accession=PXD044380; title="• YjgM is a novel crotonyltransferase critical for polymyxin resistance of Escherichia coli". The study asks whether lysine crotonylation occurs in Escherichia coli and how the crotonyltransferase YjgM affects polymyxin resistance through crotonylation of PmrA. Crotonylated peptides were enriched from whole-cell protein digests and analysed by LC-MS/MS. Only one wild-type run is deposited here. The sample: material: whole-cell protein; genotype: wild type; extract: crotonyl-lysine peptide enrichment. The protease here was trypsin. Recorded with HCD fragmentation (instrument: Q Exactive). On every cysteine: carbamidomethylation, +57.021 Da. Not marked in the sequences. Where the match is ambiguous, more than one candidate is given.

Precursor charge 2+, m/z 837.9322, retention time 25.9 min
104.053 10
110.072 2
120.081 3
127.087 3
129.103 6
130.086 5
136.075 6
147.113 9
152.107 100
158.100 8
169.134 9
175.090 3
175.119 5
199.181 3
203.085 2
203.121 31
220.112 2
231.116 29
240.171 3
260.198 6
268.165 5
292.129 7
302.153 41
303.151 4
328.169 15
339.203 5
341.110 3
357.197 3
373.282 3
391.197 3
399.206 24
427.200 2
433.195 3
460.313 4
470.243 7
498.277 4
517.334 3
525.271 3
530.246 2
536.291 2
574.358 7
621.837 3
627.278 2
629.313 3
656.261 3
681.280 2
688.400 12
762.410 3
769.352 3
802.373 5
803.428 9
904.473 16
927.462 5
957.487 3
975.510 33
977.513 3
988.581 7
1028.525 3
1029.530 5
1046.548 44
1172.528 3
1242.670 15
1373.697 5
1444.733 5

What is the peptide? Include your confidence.
MVAMK(+68.03)AATDNGGSLIK
Estimated confidence: 99%

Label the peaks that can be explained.
104.053,immonium M
129.103,y1-H2O
130.086,y1-NH3
147.113,y1
175.090,int(AM-CO)
203.085,int(AM)
203.121,a2
231.116,b2
240.171,int(K(+68.03)A-CO)
260.198,y2
268.165,int(K(+68.03)A)
302.153,b3
328.169,int(MK(+68.03))
339.203,int(K(+68.03)AA)
373.282,y3
399.206,int(AMK(+68.03))
433.195,b4
460.313,y4
470.243,int(AMK(+68.03)A)
498.277,int(VAMK(+68.03))
517.334,y5
574.358,y6
621.837,y12²⁺
629.313,b5
688.400,y7
803.428,y8
904.473,y9
975.510,y10
1029.530,y11-NH3
1046.548,y11
1242.670,y12
1373.697,y13
1444.733,y14

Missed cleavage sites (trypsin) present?
Zero missed sites.

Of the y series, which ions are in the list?
y1, y2, y3, y4, y5, y6, y7, y8, y9, y10, y11, y12, y13 and y14.

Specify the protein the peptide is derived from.
ATP synthase gamma chain (atpG, P0ABA8), residues 244 to 259.